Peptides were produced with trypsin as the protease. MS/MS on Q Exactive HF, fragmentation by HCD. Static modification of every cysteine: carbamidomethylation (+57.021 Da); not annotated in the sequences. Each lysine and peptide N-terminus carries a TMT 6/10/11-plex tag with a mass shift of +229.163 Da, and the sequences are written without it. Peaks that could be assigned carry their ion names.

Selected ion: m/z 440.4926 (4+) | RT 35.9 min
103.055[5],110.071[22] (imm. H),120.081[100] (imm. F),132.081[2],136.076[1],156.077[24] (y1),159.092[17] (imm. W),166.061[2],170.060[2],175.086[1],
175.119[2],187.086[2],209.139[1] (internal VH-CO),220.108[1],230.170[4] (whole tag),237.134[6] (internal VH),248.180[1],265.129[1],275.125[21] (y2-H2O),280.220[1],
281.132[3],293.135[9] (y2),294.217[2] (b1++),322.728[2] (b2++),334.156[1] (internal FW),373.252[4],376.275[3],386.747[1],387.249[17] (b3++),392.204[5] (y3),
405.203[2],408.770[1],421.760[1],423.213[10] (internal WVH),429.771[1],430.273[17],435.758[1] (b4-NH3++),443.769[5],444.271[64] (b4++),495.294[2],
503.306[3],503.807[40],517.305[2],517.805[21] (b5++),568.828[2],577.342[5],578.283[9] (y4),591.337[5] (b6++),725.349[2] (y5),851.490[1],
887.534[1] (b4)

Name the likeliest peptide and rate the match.
KGENFFWVHH 0.99

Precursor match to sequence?
Compared with the calculated m/z (440.4925), the error amounts to +0.3 ppm.